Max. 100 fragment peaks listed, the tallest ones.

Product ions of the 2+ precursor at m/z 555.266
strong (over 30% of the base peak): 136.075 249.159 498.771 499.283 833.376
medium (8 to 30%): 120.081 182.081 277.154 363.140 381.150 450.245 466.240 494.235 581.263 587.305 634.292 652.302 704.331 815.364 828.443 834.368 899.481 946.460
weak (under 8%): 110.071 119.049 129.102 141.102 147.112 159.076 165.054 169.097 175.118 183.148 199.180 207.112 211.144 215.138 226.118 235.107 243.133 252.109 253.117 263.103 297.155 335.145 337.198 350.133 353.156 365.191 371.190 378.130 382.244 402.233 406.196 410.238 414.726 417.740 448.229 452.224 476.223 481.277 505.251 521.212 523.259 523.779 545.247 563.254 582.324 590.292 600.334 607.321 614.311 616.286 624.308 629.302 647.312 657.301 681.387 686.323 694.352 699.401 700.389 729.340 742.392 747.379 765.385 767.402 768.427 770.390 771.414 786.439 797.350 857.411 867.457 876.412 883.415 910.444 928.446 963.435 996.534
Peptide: YLEGGHISAY
ID confidence: 99%
Molecular formula: C51H72N12O16; Calculated mass: 1108.5189 Da; Protein's organism: Homo sapiens; Measured neutral mass: 1108.517 Da; Order taken from the database: I7-S8
Identified fragments:
y1 +Y: 182.08
y2 +A: 253.12
y5 +HIS: 590.29
y6 +G: 647.31
y7 +G: 704.33
y8 +E: 833.38
y9 +L: 946.46
b2 +YL: 277.15
b3 +E: 406.20
b6 +GGH: 657.30
b8 +IS: 857.41
b9 +A: 928.45
y2-H2O: 235.11
y6-H2O: 629.30
y7-H2O: 686.32
y8-H2O: 815.36
b9-H2O: 910.44
a2: 249.16
internal-SA: 159.08
internal-LE-CO: 215.14
internal-LE: 243.13
internal-GGH: 252.11
internal-GGHI: 365.19
internal-EGGH: 381.15
immonium H: 110.07
immonium Y: 136.08

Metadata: The sample analysed here came from Homo sapiens. Ion dissociation was performed by HCD.